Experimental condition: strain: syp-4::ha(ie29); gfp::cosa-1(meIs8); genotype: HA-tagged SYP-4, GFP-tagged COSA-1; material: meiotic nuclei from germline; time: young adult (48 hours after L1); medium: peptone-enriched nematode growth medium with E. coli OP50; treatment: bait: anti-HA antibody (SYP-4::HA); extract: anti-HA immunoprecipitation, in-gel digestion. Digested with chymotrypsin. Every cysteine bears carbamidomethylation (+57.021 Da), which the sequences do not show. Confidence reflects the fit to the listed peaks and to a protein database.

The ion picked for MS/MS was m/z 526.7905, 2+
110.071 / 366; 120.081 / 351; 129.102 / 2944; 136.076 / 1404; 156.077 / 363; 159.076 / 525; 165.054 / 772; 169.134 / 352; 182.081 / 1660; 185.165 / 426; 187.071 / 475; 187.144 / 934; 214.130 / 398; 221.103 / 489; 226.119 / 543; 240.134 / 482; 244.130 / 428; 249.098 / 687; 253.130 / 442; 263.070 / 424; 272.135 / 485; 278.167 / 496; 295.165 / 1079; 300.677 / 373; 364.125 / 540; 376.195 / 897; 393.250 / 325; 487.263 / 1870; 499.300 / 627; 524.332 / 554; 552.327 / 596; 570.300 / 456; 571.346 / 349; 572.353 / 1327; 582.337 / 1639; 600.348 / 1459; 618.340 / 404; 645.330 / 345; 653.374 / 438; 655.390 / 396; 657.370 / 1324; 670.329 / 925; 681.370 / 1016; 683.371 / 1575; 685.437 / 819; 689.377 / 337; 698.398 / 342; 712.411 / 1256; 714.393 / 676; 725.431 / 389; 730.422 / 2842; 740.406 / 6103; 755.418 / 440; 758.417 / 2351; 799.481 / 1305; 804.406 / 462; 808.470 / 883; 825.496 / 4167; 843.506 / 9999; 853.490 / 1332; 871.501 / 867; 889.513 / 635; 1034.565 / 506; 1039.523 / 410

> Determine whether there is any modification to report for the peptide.
None to report.

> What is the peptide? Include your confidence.
RDSKIGTIY
Confidence: confident

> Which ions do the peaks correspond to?
136.076: Y immonium, 182.081: y1, 272.135: b2, 295.165: y2, 300.677: b5²⁺, 487.263: b4, 572.353: a5, 582.337: b5-H2O, 600.348: b5, 657.370: b6, 730.422: a7, 740.406: b7-H2O, 758.417: b7, 843.506: a8, 853.490: b8-H2O, 871.501: b8

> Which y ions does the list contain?
y1 and y2.